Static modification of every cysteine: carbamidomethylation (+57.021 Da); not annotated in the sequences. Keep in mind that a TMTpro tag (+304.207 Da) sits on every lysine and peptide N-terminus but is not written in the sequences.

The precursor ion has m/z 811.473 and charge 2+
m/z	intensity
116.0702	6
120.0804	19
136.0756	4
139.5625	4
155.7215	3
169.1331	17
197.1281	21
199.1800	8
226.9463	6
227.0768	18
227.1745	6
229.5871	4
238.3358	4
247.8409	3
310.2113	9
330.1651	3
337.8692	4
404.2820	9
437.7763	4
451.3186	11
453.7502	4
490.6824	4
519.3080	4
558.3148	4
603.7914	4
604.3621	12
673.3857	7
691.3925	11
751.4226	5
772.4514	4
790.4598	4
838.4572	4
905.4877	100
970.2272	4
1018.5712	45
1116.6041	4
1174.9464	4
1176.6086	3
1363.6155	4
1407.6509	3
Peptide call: VAESVDLPVILY (0.98)
Modified residues: only the fixed ones | Elemental formula: C70[13C]7H125N13[15N]2O22 | Calculated mass: 1620.9299 Da | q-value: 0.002 | Precursor neutral mass: 1620.931 Da
Fragment matches: b1 404.2820 | b3 604.3621 | b4 691.3925 | b5 790.4598 | b6 905.4877 | b7 1018.5712 | b4-H2O 673.3857 | b5-H2O 772.4514 | internal-PV-CO 169.1331 | internal-PV 197.1281 | internal-IL-CO 199.1800 | internal-IL 227.1745 | internal-LPV 310.2113 | Imm-Y 136.0756

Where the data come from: Proteolysis: trypsin. MS instrument: Orbitrap Exploris 480. The software merged each recognised isotope cluster into one peak at charge 1.